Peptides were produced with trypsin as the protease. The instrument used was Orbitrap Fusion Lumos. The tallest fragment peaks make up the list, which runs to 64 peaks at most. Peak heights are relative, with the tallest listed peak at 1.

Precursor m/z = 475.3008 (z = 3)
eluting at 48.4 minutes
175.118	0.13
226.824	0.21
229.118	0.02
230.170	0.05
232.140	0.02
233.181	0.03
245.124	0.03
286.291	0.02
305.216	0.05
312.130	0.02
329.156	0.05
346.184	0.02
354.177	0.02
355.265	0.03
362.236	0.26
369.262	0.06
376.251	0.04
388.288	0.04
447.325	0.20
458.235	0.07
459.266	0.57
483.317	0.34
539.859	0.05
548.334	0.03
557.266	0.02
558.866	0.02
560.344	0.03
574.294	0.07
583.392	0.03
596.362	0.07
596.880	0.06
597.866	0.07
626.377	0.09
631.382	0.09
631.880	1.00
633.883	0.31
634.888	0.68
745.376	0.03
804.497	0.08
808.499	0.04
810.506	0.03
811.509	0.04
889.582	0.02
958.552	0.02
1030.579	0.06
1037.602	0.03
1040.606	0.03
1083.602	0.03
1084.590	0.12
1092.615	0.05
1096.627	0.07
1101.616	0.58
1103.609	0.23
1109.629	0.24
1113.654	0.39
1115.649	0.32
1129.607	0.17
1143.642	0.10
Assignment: (tmtpro)-K(tmtpro)LDLNGR
How sure: 99%
PTMs: a TMTpro tag on the N-terminus and a TMTpro tag on K1 | Chemical formula: C50[13C]14H112N14[15N]4O17 | Error: +0.1 ppm | Bond coverage: 6 of 6 | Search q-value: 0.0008 | Precursor neutral mass: 1422.881 Da
Matched peaks: 175.118: y1+, 232.140: y2+, 346.184: y3+, 459.266: y4+, 574.294: y5+, 369.262: b1++, 483.317: b3++, 539.859: b4++, 596.880: b5++, 329.156: y3-NH3+, 557.266: y5-NH3+, 305.216: tag ion